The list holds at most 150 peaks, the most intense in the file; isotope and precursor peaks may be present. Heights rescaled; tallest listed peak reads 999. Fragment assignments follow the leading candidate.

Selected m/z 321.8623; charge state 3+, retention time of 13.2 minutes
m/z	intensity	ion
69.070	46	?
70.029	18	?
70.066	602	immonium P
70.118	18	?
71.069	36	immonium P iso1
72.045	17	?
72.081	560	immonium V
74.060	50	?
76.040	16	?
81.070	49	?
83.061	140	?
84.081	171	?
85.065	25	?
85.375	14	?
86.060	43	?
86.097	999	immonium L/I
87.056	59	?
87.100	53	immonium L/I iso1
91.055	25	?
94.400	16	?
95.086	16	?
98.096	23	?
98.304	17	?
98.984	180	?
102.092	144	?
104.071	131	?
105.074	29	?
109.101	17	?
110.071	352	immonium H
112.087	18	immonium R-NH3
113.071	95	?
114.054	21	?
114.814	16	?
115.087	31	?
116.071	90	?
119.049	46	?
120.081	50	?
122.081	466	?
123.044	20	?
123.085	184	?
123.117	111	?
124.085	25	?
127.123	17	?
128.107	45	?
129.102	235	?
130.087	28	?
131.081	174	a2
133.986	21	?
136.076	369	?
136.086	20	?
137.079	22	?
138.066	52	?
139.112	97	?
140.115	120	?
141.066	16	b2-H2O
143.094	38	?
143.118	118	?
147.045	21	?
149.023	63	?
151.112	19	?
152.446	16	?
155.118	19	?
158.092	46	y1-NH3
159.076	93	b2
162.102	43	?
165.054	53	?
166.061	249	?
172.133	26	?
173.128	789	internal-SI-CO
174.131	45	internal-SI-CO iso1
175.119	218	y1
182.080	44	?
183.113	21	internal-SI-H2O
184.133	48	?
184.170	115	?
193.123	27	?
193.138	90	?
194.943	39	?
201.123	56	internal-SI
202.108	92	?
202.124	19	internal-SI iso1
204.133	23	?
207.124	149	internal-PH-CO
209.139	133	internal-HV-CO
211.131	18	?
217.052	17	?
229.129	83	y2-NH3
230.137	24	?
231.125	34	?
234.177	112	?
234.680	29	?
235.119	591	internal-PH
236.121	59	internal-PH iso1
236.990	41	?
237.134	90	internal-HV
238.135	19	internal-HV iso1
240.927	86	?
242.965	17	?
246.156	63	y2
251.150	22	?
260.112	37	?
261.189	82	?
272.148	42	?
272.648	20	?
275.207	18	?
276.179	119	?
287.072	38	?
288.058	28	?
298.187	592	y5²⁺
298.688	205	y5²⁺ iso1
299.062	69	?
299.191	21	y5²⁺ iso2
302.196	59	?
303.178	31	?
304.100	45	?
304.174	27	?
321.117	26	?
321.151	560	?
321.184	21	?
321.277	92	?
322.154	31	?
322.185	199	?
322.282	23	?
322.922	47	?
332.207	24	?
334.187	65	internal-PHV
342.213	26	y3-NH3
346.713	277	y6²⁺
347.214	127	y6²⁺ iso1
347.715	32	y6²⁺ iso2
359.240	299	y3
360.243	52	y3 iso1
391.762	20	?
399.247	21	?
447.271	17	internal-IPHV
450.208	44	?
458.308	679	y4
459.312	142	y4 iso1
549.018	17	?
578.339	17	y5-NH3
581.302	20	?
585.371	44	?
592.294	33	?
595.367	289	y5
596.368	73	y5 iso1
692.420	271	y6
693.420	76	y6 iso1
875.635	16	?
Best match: ASIPHVIAR
Confidence: confident
Lower-ranked matches: none in contention
Modified residues: none
Elemental formula: C43H74N14O11
Calculated mass: 962.5661 Da
Bond coverage: 7 of 8
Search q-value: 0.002
Source protein: Actin-related protein 8 (ACTR8, Q9H981)
Measured neutral mass: 962.565 Da

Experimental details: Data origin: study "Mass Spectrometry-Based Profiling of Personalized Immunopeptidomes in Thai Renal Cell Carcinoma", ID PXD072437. Source organism: Homo sapiens. Experimental condition: material: kidney tumour tissue; clinical group: renal cell carcinoma; extract: HLA class I immunopeptides (W6/32 immunoprecipitation); fraction: 1. Data were acquired on peptides that had not been treated with a protease. The instrument in this experiment was Q Exactive HF.